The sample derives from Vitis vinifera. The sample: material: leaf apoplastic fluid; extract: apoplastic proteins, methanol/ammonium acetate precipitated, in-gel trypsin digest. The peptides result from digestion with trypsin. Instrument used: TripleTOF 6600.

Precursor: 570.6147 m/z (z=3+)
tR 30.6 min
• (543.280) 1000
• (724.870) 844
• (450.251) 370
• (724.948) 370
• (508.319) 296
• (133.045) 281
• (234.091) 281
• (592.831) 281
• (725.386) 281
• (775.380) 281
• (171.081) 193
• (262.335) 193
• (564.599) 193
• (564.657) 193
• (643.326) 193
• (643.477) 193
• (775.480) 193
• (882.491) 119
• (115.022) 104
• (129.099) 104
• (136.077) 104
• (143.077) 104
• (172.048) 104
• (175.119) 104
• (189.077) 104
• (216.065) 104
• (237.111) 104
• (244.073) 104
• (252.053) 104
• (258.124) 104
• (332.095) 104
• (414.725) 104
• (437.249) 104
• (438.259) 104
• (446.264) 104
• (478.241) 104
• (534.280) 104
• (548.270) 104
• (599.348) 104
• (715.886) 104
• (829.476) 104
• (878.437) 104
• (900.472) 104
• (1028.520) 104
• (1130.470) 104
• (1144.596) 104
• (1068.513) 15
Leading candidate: C(cam)TYTVWAAASPGGGRR
Probability: 99%
Theoretical neutral mass: 1708.8104 Da; Explained intensity: 53%; Backbone bonds with an ion: 9 of 15; Neutral mass: 1708.822 Da
Annotation:
a1: 133.045
imm. Y: 136.077
y1: 175.119
a2: 234.091
b2-H2O: 244.073
internal-WA: 258.124
y9^2: 414.725
y10^2: 450.251
y11-H2O^2: 534.280
y11^2: 543.280
precursor-H2O^3: 564.599
y12^2: 592.831
y6: 599.348
y13^2: 643.326
y14-H2O^2: 715.886
y14^2: 724.870
y15^2: 775.380
y11-NH3: 1068.513